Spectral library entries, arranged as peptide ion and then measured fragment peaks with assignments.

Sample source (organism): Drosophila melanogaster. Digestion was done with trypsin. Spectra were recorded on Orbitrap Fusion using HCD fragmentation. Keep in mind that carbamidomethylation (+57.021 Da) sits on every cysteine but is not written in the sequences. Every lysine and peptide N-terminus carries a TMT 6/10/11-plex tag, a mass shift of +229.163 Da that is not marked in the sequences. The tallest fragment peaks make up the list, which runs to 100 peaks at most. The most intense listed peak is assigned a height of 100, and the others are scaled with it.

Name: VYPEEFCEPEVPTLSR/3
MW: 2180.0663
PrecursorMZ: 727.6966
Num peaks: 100
112.09 2 Imm-R-NH3
116.02 5
116.07 2
120.08 100 Imm-F
133.04 29 Imm-C(cam)
136.08 4 Imm-Y
143.12 9
144.01 2
158.09 3 y1-NH3+
165.10 9
171.11 4 int(PT-CO)
175.12 17 y1+
181.10 8 int(PT-H2O)
183.11 3 int(LS-H2O)
199.05 2
199.07 6
199.11 35 int(PT)
201.12 3 int(LS)
209.09 3 int(PE-H2O)
217.10 8
217.13 3
227.10 55 int(PE)
227.96 3
230.17 23 tag ion
231.11 3
233.16 3
245.12 6 y2-NH3+
249.12 2
256.20 5
259.11 7
261.16 2
262.08 7 int(CE-CO)
262.15 5 y2+
273.12 2
284.20 2
287.17 4 y5++
290.08 9 int(CE)
294.18 6 int(PTL-H2O)
298.18 3 int(VPT)
301.24 14 a1+
308.11 4 int(FC)
312.19 4 int(PTL)
326.17 12 int(PEV)
328.13 4
329.24 38 b1+
338.13 5 int(PEE-H2O)
346.14 2
356.14 9 int(PEE)
358.21 3 y3-NH3+
375.23 4 y3+
376.28 6
381.21 2
399.22 5 int(PTLS)
409.21 2
433.30 3
459.26 2 y4-NH3+
464.31 7 a2+
476.28 5 y4+
491.30 2
492.30 73 b2+
513.30 2
519.21 2 int(YPEE)
529.32 11
530.32 16
555.32 4 y5-H2O+
556.31 12 y5-NH3+
573.33 66 y5+
589.35 2 b3+
601.39 3
619.36 3
628.38 5
629.39 16
633.41 2
672.40 28 y6+
690.40 8 a4+
700.46 2
718.39 39 b4+
783.43 2 y7-H2O+
801.44 11 y7+
817.50 3
819.44 18 a5+
829.43 3 b5-H2O+
847.44 63 b5+
880.49 2 y8-H2O+
881.48 3 y8-NH3+
898.50 71 y8+
966.51 8 a6+
994.51 12 b6+
1009.53 4 y9-H2O+
1027.54 9 y9+
1063.53 5
1064.53 6
1126.54 3 a7+
1127.55 4 a7+ isotope
1154.54 4 b7+
1187.57 5 y10+
1188.57 5 y10+ isotope
1256.59 2
1283.58 2 b8+
1284.58 4
Match confidence: secure, 99%